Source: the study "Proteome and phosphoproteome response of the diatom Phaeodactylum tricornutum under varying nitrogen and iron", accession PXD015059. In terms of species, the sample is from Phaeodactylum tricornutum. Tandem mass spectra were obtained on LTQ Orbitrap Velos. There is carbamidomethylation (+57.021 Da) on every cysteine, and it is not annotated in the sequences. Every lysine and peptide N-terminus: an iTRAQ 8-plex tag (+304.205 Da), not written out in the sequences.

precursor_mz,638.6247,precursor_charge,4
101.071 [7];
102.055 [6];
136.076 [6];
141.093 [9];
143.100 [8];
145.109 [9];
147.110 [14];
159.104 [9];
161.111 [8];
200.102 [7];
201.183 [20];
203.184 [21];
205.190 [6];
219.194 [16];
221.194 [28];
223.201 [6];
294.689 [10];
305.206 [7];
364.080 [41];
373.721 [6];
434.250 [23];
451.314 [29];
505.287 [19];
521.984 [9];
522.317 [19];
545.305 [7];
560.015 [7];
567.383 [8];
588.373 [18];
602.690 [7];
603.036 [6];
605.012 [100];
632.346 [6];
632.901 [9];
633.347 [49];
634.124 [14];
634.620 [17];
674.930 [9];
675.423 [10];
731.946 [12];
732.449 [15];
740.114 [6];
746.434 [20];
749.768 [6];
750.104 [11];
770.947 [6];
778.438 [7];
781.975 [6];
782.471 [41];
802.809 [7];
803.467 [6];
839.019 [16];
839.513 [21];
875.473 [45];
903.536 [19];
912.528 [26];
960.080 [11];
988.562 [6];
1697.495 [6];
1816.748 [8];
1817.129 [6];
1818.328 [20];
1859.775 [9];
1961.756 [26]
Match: EAQLEITNSQKIHK (confidence 99%)
Intensity explained: 44%; Bond coverage: 11 of 13
Peaks accounted for:
m/z 451.314: y1
m/z 588.373: y2
m/z 294.689: y2^2
m/z 567.383: y4^2
m/z 674.930: y6^2
m/z 731.946: y7^2
m/z 782.471: y8^2
m/z 521.984: y8^3
m/z 839.019: y9^2
m/z 903.536: y10^2
m/z 602.690: y10^3
m/z 960.080: y11^2
m/z 434.250: b1
m/z 505.287: b2
m/z 633.347: b3
m/z 746.434: b4
m/z 875.473: b5
m/z 988.562: b6
m/z 634.124: prec-18^4
m/z 101.071: imm. Q
m/z 102.055: imm. E
m/z 305.206: whole tag
m/z 675.423: y6^2 iso1
m/z 732.449: y7^2 iso1
m/z 839.513: y9^2 iso1